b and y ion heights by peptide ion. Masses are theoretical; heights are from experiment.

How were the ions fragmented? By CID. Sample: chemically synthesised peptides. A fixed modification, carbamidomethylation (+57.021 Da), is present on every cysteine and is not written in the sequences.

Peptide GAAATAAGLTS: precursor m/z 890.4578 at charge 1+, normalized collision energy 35
271.140 1 b(4)
320.182 1 y(3)
372.188 1 b(5)
377.203 1 y(4)
443.225 5 b(6)
448.240 2 y(5)
514.262 11 b(7)
519.277 5 y(6)
571.283 10 b(8)
620.325 6 y(7)
684.367 82 b(9)
691.362 4 y(8)
762.399 4 y(9)
785.415 100 b(10)
833.436 1 y(10)

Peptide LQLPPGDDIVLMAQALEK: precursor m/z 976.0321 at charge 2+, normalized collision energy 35
276.155 1 y(2)
355.234 12 b(3)
389.239 3 y(3)
452.287 3 b(4)
460.277 7 y(4)
549.340 1 b(5)
558.328 1 y(10)^2+
588.335 8 y(5)
606.361 1 b(6)
659.372 23 y(6)
673.355 1 y(12)^2+
701.866 1 y(13)^2+
721.388 4 b(7)
750.392 14 y(14)^2+
790.413 28 y(7)
836.415 3 b(8)
855.461 100 y(16)^2+
903.497 32 y(8)
919.490 3 y(17)^2+
949.499 11 b(9)
1002.565 21 y(9)
1048.567 17 b(10)
1115.649 12 y(10)
1161.651 12 b(11)
1230.676 17 y(11)
1292.692 11 b(12)
1345.703 5 y(12)
1363.729 5 b(13)
1402.725 5 y(13)
1491.788 4 b(14)
1499.777 33 y(14)
1562.825 2 b(15)
1596.830 89 y(15)
1675.909 2 b(16)
1709.914 11 y(16)
1804.951 2 b(17)

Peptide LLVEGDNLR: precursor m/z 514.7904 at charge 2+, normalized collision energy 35
175.119 1 y(1)
227.175 42 b(2)
288.203 1 y(2)
326.244 15 b(3)
352.172 1 y(6)^2+
401.706 39 y(7)^2+
455.286 16 b(4)
458.248 5 y(8)^2+
574.294 40 y(5)
627.335 2 b(6)
703.337 59 y(6)
741.378 1 b(7)
802.405 100 y(7)
854.462 1 b(8)
915.489 2 y(8)

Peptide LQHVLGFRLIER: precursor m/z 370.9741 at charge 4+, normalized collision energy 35
152.584 1 y(2)^2+
175.119 7 y(1)
190.108 3 b(3)^2+
209.126 1 y(3)^2+
229.482 1 y(5)^3+
239.642 8 b(4)^2+
242.150 4 b(2)
278.505 1 y(6)^3+
296.184 20 b(5)^2+
297.512 3 y(7)^3+
304.162 3 y(2)
317.856 2 b(8)^3+
324.695 1 b(6)^2+
335.206 21 y(8)^3+
343.719 4 y(5)^2+
355.550 1 b(9)^3+
379.209 43 b(3)
393.245 4 b(10)^3+
413.916 80 y(10)^3+
417.246 14 y(3)
417.253 14 y(6)^2+
436.259 2 b(11)^3+
456.602 88 y(11)^3+
476.280 1 b(8)^2+
478.277 27 b(4)
502.306 100 y(8)^2+
530.330 2 y(4)
532.822 3 b(9)^2+
551.840 25 y(9)^2+
589.364 2 b(10)^2+
591.361 1 b(5)
620.370 2 y(10)^2+
648.383 1 b(6)
684.399 1 y(11)^2+

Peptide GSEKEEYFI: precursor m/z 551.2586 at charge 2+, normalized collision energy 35
266.124 1 b(5)^2+
274.103 1 b(3)
279.170 33 y(2)
402.198 4 b(4)
412.177 4 b(7)^2+
414.711 1 y(6)^2+
442.234 13 y(3)
479.232 3 y(7)^2+
485.711 82 b(8)^2+
531.241 5 b(5)
571.276 2 y(4)
660.284 21 b(6)
700.319 3 y(5)
823.347 74 b(7)
828.414 5 y(6)
957.456 3 y(7)
970.415 100 b(8)
1044.488 1 y(8)